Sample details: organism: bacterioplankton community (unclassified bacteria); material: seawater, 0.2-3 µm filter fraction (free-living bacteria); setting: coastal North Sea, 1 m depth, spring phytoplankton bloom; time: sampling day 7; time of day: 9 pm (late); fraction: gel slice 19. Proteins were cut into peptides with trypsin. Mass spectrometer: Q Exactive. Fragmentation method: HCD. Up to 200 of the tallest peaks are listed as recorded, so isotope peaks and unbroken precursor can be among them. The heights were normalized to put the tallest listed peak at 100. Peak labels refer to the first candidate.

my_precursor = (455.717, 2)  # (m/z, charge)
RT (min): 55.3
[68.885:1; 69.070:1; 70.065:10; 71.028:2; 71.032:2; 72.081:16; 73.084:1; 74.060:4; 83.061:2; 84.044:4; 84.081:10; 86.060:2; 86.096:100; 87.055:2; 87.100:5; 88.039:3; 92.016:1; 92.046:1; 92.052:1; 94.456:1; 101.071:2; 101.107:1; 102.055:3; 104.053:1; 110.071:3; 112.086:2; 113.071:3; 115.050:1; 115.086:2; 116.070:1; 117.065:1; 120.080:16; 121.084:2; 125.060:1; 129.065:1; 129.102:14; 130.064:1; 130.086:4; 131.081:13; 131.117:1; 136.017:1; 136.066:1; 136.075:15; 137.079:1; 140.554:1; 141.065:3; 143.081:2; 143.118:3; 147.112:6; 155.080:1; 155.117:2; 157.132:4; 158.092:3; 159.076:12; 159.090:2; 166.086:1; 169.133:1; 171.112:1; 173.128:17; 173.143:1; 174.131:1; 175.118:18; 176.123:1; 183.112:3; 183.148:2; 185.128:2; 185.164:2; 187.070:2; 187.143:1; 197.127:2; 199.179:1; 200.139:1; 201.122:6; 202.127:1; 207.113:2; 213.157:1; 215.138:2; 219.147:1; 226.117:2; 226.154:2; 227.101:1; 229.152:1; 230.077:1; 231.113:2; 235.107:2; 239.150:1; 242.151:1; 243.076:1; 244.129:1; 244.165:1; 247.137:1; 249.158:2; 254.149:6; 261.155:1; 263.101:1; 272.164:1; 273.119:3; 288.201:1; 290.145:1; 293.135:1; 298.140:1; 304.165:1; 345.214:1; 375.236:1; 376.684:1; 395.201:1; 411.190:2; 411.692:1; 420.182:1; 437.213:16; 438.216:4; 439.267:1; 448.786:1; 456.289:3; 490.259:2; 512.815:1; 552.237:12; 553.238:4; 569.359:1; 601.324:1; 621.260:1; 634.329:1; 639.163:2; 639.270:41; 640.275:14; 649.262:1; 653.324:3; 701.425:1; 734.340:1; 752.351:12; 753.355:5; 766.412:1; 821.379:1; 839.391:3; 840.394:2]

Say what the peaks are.
86.10 (Imm-L/I), 87.10 (Imm-L/I iso1), 88.04 (Imm-D), 112.09 (Imm-R-NH3), 120.08 (Imm-F), 121.08 (Imm-F iso1), 131.08 (a2), 141.07 (b2-H2O), 158.09 (y1-NH3), 159.08 (b2), 173.13 (int. SL-CO), 174.13 (int. SL-CO iso1), 175.12 (y1), 176.12 (y1 iso1), 183.11 (int. SL-H2O), 201.12 (int. SL), 202.13 (int. SL iso1), 235.11 (int. DF-CO), 244.17 (a3), 254.15 (b3-H2O), 263.10 (int. DF), 272.16 (b3), 273.12 (y2-NH3), 290.15 (y2), 376.68 (y6++), 411.19 (y7-H2O++), 411.69 (y7-H2O++ iso1), 420.18 (y3-NH3), 437.21 (y3), 438.22 (y3 iso1), 552.24 (y4), 553.24 (y4 iso1), 621.26 (y5-H2O), 639.27 (y5), 640.28 (y5 iso1), 734.34 (y6-H2O), 752.35 (y6), 753.36 (y6 iso1), 821.38 (y7-H2O), 839.39 (y7), 840.39 (y7 iso1)

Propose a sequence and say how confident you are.
ASLSDFDR (99%)